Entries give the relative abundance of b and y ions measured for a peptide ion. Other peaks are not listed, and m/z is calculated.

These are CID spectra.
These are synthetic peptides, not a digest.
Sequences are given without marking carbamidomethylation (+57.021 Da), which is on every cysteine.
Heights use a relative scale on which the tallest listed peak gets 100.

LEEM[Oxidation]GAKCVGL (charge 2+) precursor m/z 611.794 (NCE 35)
(189.123 30) y2 | (243.134 28) b2 | (288.192 11) y3 | (372.177 15) b3 | (388.186 37) b7^2
(426.209 4) y8^2 | (448.222 17) y4 | (468.202 41) b8^2 | (490.731 59) y9^2 | (517.736 83) b9^2
(519.212 22) b4 | (546.247 93) b10^2 | (555.252 30) y10^2 | (576.233 65) b5 | (647.271 76) b6
(704.376 43) y7 | (775.365 28) b7 | (851.411 33) y8 | (935.396 28) b8 | (980.454 30) y9
(1034.464 100) b9 | (1091.486 13) b10 | (1109.497 4) y10

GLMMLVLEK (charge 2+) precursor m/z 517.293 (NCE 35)
(171.113 9) b2 | (276.155 9) y2 | (302.153 16) b3 | (389.239 22) y3 | (432.240 100) y7^2
(488.308 36) y4 | (546.278 26) b5 | (601.392 35) y5 | (645.346 25) b6 | (732.432 59) y6
(758.430 15) b7 | (863.473 67) y7 | (887.473 14) b8

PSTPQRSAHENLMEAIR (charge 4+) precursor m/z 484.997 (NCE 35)
(175.119 9) y1 | (185.092 3) b2 | (286.140 2) b3 | (288.203 5) y2 | (310.165 5) y5^2
(321.498 3) b9^3 | (359.240 26) y3 | (364.512 11) b10^3 | (366.707 2) y6^2 | (377.696 1) b7^2
(395.201 1) y10^3 | (402.527 100) b11^3 | (413.214 2) b8^2 | (423.729 3) y7^2 | (440.221 84) b12^3
(476.246 51) y12^3 | (488.283 6) y4 | (511.251 4) b5 | (526.916 9) b14^3 | (546.265 8) b10^2
(550.595 10) b15^3 | (551.283 10) y14^3 | (556.779 1) y9^2 | (584.965 22) y15^3 | (588.290 1) b16^3
(603.286 41) b11^2 | (613.976 52) y16^3 | (619.323 46) y5 | (635.814 1) y11^2 | (659.829 58) b12^2
(725.349 21) b13^2 | (732.407 9) y6 | (789.870 3) b14^2 | (825.421 5) b8 | (826.420 4) y14^2
(846.450 4) y7

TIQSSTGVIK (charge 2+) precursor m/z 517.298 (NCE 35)
(215.139 23) b2 | (260.197 6) y2 | (343.198 11) b3 | (359.265 2) y3 | (410.232 33) y8^2
(416.287 6) y4 | (430.230 5) b4 | (466.774 3) y9^2 | (604.366 9) y6 | (618.309 2) b6
(675.331 2) b7 | (691.398 30) y7 | (774.399 3) b8 | (819.457 100) y8 | (887.483 6) b9

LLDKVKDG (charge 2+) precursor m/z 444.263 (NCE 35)
(191.066 8) y2 | (227.175 22) b2 | (273.666 2) y5^2 | (319.161 8) y3 | (331.179 21) y6^2
(342.202 7) b3 | (349.234 2) b6^2 | (387.721 25) y7^2 | (406.747 33) b7^2 | (418.230 13) y4
(470.297 5) b4 | (546.325 18) y5 | (569.366 12) b5 | (661.352 100) y6 | (697.461 8) b6
(774.436 12) y7

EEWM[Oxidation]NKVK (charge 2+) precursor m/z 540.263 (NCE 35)
(246.181 22) y2 | (411.221 100) y6^2 | (467.210 22) b7^2 | (475.742 44) y7^2 | (488.319 33) y4
(635.354 33) y5 | (821.434 56) y6 | (933.413 44) b7

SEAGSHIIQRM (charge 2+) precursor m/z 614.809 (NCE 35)
(217.082 5) b2 | (285.119 1) b6^2 | (288.119 2) b3 | (306.159 10) y2 | (398.203 2) b8^2
(399.226 16) y6^2 | (432.173 8) b5 | (434.218 26) y3 | (442.742 6) y7^2 | (462.233 2) b9^2
(471.253 16) y8^2 | (506.771 100) y9^2 | (540.283 29) b10^2 | (547.302 61) y4 | (569.231 14) b6
(571.293 3) y10^2 | (660.386 40) y5 | (682.315 27) b7 | (795.400 16) b8 | (797.445 29) y6
(884.477 8) y7 | (923.458 10) b9 | (941.499 14) y8 | (1012.536 12) y9 | (1079.559 1) b10

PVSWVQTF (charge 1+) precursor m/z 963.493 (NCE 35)
(284.160 9) b3 | (395.193 9) y3 | (470.240 47) b4 | (494.261 5) y4 | (569.308 100) b5
(680.340 17) y5 | (697.367 93) b6 | (767.372 10) y6 | (798.414 84) b7 | (866.441 2) y7

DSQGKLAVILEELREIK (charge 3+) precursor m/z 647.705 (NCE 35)
(260.197 15) y2 | (329.716 3) y5^2 | (388.146 2) b4 | (389.239 1) y3 | (394.237 2) y6^2
(456.761 2) b9^2 | (458.759 2) y7^2 | (513.303 1) b10^2 | (515.301 8) y8^2 | (516.241 3) b5
(545.341 4) y4 | (571.843 3) y9^2 | (621.377 3) y10^2 | (629.325 4) b6 | (656.895 3) y11^2
(658.425 7) y5 | (700.362 4) b7 | (713.437 29) y12^2 | (777.485 15) y13^2 | (787.467 10) y6
(799.431 13) b8 | (805.996 75) y14^2 | (841.460 100) b15^2 | (870.025 14) y15^2 | (898.002 22) b16^2
(912.515 11) b9 | (913.541 7) y16^2 | (916.510 15) y7 | (1025.599 2) b10 | (1029.594 9) y8
(1142.678 2) y9